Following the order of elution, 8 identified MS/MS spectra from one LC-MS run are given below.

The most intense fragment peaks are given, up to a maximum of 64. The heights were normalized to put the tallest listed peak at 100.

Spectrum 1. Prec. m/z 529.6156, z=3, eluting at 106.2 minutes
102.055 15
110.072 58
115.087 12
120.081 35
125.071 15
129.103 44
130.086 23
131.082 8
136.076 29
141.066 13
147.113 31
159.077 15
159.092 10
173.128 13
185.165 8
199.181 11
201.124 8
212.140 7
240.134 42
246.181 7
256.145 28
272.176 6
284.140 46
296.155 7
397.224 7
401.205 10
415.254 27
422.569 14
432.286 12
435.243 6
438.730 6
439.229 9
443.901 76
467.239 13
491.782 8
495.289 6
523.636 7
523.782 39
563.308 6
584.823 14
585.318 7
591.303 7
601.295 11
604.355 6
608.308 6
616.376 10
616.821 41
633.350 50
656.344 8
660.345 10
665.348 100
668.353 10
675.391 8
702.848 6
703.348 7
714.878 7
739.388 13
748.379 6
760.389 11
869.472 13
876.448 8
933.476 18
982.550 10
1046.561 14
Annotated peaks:
y1: 147.113
y5: 668.353
y6: 739.388
y7: 876.448
y7²⁺: 438.730
y8: 933.476
y8²⁺: 467.239
y9: 1046.561
y9²⁺: 523.782
y10²⁺: 616.821
y11²⁺: 665.348
y11³⁺: 443.901
y12²⁺: 714.878
b2: 159.077
y1-H2O: 129.103
y1-NH3: 130.086
y5-CH4SO: 604.355
y6-CH4SO: 675.391
y8-CH4SO: 869.472
y8-CH4SO²⁺: 435.243
y9-CH4SO²⁺: 491.782
y10-CH4SO²⁺: 584.823
y10-NH3²⁺: 608.308
y11-CH4SO²⁺: 633.350
b2-H2O: 141.066
b3-H2O: 240.134
a2: 131.082
int. TV-CO: 173.128
int. TV: 201.124
int. PW-CO: 256.145
int. PW: 284.140
int. PWL: 397.224
int. PWLGH: 591.303
imm. H: 110.072
imm. F: 120.081
imm. W: 159.092
Plausible peptides: {"GTVPWLGHAM(+15.99)AFRK": "99%"}

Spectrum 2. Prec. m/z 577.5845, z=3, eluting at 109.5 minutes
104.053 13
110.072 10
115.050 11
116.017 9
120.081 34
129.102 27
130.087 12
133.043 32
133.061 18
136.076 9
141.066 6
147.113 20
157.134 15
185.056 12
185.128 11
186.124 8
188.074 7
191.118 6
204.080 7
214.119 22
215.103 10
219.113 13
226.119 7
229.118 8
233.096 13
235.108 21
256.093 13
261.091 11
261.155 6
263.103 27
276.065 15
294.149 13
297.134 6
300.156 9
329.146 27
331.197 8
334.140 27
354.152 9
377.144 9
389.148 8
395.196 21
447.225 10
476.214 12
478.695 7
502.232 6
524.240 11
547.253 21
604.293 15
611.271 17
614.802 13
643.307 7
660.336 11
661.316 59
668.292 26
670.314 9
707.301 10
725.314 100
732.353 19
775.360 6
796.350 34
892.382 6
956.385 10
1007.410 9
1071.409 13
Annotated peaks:
y1: 147.113
y2: 294.149
y3: 395.196
y4: 524.240
y5: 611.271
y6: 668.292
y7: 725.314
y8: 796.350
y9: 956.385
y9²⁺: 478.695
y10: 1071.409
b2: 115.050
b3: 214.119
b4: 329.146
b5: 476.214
b6: 547.253
b7: 660.336
b8: 775.360
y1-H2O: 129.102
y1-NH3: 130.087
y3-CH4SO: 331.197
y5-H2O²⁺: 297.134
y6-CH4SO: 604.293
y7-CH4SO: 661.316
y7-H2O: 707.301
y7-H2O²⁺: 354.152
y8-CH4SO: 732.353
y9-CH4SO: 892.382
y10-CH4SO: 1007.410
a3: 186.124
int. AL-CO: 157.134
int. AL: 185.128
int. FA-CO: 191.118
int. VD: 215.103
int. FA: 219.113
int. LD: 229.118
int. DF-CO: 235.108
int. DF: 263.103
int. DC(+57.02): 276.065
int. ALD: 300.156
int. DFA: 334.140
int. LDC(+57.02): 389.148
int. DFAL: 447.225
imm. M: 104.053
imm. F: 120.081
imm. C(cam): 133.043
Plausible peptides: {"GGVDFALDC(+57.02)AGGSETM(+15.99)K": "99%"}

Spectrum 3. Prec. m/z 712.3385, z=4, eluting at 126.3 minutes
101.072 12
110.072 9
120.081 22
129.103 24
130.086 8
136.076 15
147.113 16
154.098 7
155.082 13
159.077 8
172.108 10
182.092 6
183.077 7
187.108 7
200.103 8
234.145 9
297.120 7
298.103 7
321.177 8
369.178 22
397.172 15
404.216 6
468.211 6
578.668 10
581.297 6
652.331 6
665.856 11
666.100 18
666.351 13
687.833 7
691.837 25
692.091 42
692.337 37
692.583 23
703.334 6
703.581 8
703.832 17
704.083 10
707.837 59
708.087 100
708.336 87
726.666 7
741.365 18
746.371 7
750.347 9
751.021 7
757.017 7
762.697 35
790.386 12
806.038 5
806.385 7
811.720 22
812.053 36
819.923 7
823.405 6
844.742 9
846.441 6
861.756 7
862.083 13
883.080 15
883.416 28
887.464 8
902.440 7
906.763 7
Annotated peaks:
y1: 147.113
y2: 234.145
y3: 321.177
y4: 468.211
y5: 581.297
y6: 652.331
y19³⁺: 762.697
y20³⁺: 811.720
y21³⁺: 844.742
y22³⁺: 883.080
y23³⁺: 906.763
b2: 200.103
y1-H2O: 129.103
y1-NH3: 130.086
y4-CH4SO: 404.216
b2-H2O: 182.092
b2-NH3: 183.077
b3-H2O: 297.120
b3-NH3: 298.103
b4-NH3: 397.172
a1: 101.072
a2: 172.108
precursor-H2O⁴⁺: 707.837
precursor-NH3⁴⁺: 708.087
imm. H: 110.072
imm. F: 120.081
imm. Y: 136.076
precursor-NH3⁴⁺ 13C: 708.336
y20³⁺ 13C: 812.053
y22³⁺ 13C: 883.416
Plausible peptides: {"QADVFPDRDHFGRTFYNQAIM(+15.99)SSK": "90%"}

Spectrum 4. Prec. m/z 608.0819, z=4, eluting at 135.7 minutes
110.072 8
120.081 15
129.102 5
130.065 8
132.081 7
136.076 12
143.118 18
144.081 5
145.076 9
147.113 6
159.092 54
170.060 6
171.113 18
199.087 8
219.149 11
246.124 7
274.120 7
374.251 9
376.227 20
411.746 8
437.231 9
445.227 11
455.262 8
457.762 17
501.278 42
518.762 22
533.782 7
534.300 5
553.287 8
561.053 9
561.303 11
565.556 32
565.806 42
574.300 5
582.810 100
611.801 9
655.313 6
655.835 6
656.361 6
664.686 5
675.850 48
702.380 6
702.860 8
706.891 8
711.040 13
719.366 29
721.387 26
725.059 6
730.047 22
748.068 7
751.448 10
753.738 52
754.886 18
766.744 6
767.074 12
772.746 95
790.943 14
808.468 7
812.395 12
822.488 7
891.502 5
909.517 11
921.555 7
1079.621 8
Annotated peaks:
y1: 147.113
y3: 374.251
y8²⁺: 457.762
y9²⁺: 501.278
y10²⁺: 582.810
y11²⁺: 675.850
y12²⁺: 719.366
y13²⁺: 754.886
y14²⁺: 812.395
y17³⁺: 664.686
y18³⁺: 702.380
y19³⁺: 721.387
y20³⁺: 753.738
y20⁴⁺: 565.556
y21³⁺: 772.746
b2: 171.113
b9: 921.555
b11: 1079.621
y1-H2O: 129.102
y10-NH3²⁺: 574.300
a2: 143.118
int. SW-CO: 246.124
int. SW: 274.120
imm. Y: 136.076
imm. W: 159.092
y20⁴⁺ 13C: 565.806
Plausible peptides: {"LGPGLRVLDASWYSPGTREARK": "99%"}

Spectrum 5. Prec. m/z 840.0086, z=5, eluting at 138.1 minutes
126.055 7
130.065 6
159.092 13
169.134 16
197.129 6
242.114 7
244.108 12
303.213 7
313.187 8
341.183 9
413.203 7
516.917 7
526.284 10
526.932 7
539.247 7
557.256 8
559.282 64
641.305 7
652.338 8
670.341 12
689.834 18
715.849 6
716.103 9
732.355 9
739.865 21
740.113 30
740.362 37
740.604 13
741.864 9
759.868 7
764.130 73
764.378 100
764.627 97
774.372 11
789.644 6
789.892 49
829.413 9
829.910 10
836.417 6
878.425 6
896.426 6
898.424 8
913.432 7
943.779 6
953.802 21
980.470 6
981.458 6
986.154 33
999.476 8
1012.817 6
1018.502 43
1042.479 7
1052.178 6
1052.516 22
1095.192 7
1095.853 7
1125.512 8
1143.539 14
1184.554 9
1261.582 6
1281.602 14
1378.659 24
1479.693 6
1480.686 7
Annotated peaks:
y2: 303.213
y13²⁺: 789.892
y13³⁺: 526.932
y14³⁺: 559.282
y24³⁺: 878.425
y26³⁺: 953.802
y27³⁺: 986.154
y28³⁺: 1018.502
y29³⁺: 1052.178
y30³⁺: 1095.192
b3: 242.114
b4: 341.183
b6: 557.256
b7: 670.341
b9: 913.432
b10: 1042.479
b11: 1143.539
y12-H2O²⁺: 732.355
y14-H2O²⁺: 829.413
y14-NH3²⁺: 829.910
y17-NH3²⁺: 981.458
b6-H2O: 539.247
b7-H2O: 652.338
b11-H2O: 1125.512
a4: 313.187
precursor-H2O⁵⁺: 836.417
int. PVSE: 413.203
int. PVSEI: 526.284
imm. W: 159.092
y29³⁺ 13C: 1052.516
Plausible peptides: {"GSPVSEIGWETPPPESPRLGGSTSDPPSSQSFSFHRDRK": "90%"}

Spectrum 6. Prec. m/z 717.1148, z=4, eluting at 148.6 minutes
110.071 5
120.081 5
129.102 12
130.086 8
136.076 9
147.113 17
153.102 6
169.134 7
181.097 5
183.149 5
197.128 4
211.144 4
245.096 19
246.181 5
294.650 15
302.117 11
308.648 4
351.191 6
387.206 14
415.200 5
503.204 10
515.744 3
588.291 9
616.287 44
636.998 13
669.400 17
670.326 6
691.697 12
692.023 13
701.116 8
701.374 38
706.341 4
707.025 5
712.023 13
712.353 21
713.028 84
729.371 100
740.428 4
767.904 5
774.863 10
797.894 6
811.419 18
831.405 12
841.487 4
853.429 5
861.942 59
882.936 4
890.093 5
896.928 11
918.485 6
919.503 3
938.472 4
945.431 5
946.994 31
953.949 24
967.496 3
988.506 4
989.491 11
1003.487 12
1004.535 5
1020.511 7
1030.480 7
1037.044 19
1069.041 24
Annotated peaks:
y1: 147.113
y13²⁺: 767.904
y14²⁺: 811.419
y15²⁺: 861.942
y16²⁺: 918.485
y17²⁺: 946.994
y18²⁺: 1020.511
y19²⁺: 1069.041
y19³⁺: 713.028
b4: 503.204
b5: 616.287
b5²⁺: 308.648
b6: 729.371
b9: 1030.480
b9²⁺: 515.744
y1-H2O: 129.102
y1-NH3: 130.086
y15-NH3²⁺: 853.429
y19-CH4SO²⁺: 1037.044
a5: 588.291
a6: 701.374
precursor-CH4SO⁴⁺: 701.116
int. IP-CO: 183.149
int. IP: 211.144
int. PM(+15.99): 245.096
int. PM(+15.99)G: 302.117
int. C(+57.02)LI: 387.206
int. IPM(+15.99)G: 415.200
imm. F: 120.081
Plausible peptides: {"ARDC(+57.02)LIPM(+15.99)GITSENVAERFGISREK": "90%"}

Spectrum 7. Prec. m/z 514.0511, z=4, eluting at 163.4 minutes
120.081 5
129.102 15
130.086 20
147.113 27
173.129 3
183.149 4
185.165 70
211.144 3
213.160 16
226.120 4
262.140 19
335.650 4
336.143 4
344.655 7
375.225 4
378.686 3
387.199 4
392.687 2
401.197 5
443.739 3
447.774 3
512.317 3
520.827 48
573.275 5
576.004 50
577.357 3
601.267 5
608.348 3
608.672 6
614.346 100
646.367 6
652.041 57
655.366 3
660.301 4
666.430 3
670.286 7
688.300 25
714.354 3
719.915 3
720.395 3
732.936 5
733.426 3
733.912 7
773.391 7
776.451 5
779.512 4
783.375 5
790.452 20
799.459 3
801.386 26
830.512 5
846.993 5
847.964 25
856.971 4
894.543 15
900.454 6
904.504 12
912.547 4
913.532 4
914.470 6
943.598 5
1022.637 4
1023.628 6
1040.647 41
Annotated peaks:
y1: 147.113
y2: 262.140
y3: 375.225
y7: 830.512
y8: 943.598
y9: 1040.647
y9²⁺: 520.827
y16³⁺: 576.004
y17³⁺: 614.346
y18³⁺: 652.041
b2: 213.160
b9: 900.454
b15²⁺: 790.452
y1-H2O: 129.102
y1-NH3: 130.086
y9-H2O: 1022.637
y9-NH3: 1023.628
y9-NH3²⁺: 512.317
a2: 185.165
int. LP-CO: 183.149
int. LP: 211.144
int. PLLRSV: 666.430
Plausible peptides: {"VLDARGSNSLPLLRSVLDK": "99%"}

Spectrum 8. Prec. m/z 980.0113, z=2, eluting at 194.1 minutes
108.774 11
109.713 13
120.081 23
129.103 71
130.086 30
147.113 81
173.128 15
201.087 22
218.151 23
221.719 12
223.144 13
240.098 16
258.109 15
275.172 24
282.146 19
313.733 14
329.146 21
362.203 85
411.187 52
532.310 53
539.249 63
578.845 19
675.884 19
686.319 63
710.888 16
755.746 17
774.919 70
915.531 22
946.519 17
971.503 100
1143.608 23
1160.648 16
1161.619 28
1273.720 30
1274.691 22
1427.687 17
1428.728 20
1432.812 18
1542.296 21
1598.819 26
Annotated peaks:
y1: 147.113
y2: 218.151
y3: 275.172
y4: 362.203
y6: 532.310
y10: 915.531
y13: 1273.720
y14²⁺: 710.888
y15²⁺: 774.919
b3: 282.146
b4: 411.187
b5: 539.249
b6: 686.319
y1-H2O: 129.103
y1-NH3: 130.086
y12-NH3: 1143.608
precursor-NH3²⁺: 971.503
int. AE: 201.087
int. EQ-H2O: 240.098
int. EQ: 258.109
int. AEQ: 329.146
imm. F: 120.081
Plausible peptides: {"(-17.03)-QVAEQFLNMRGGLGLSGAK": "99%"}

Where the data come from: Sample organism: Homo sapiens. Recorded for this sample: method: Q Exactive, LC-MS/MS. Protease for the digest: trypsin. Ion dissociation was performed by HCD.